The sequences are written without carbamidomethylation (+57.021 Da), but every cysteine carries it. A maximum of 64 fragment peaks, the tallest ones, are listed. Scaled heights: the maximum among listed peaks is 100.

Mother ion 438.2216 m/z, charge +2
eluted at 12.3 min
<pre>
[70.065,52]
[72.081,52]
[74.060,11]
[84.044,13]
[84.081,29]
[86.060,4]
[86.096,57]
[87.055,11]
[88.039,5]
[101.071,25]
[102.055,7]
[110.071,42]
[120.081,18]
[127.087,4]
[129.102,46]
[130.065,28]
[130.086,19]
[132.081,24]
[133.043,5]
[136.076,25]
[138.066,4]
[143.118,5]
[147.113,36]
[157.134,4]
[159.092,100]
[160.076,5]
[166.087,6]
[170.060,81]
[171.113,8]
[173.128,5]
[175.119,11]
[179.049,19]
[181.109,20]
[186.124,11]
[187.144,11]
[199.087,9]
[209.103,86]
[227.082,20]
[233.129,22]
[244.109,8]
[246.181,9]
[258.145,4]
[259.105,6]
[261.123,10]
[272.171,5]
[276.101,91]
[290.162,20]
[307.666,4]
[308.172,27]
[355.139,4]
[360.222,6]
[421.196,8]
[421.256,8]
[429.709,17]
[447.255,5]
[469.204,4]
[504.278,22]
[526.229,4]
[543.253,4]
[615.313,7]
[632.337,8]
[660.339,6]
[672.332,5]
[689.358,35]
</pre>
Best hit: WGQGSNVK (high, 99%)
Modified residues: none; Calculated monoisotopic mass: 874.4297 Da; Mass error: -1.2 ppm; Explained intensity: 37%; Backbone bonds with an ion: 7 of 7; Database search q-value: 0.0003; Precursor neutral mass: 874.429 Da
Explained peaks:
159.092	imm W
72.081	imm V
129.102	y1-H2O
147.113	y1
689.358	y7
84.081	imm K-NH3
101.071	imm Q
504.278	y5
130.086	y1-NH3
429.709	p-NH3²⁺
84.044	imm Q-NH3
87.055	imm N
246.181	y2
244.109	b2
632.337	y6
615.313	y6-NH3
259.105	internal GSN
360.222	y3
672.332	y7-NH3
447.255	y4
355.139	b3-NH3
307.666	y6-H2O²⁺

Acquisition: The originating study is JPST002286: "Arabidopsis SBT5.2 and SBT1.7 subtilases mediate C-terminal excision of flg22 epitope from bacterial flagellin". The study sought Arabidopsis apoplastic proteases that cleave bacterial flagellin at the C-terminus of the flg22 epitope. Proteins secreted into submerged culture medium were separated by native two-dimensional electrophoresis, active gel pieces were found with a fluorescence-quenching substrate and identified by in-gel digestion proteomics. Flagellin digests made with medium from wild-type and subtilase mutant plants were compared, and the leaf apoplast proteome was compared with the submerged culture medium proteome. Conditions of this sample: organism: Arabidopsis thaliana; strain: Columbia; material: leaf apoplastic fluid; genotype: wild type; extract: Lys-C/trypsin digest. Proteins were cut into peptides with trypsin. MS instrument: Q Exactive | fragmentation: HCD.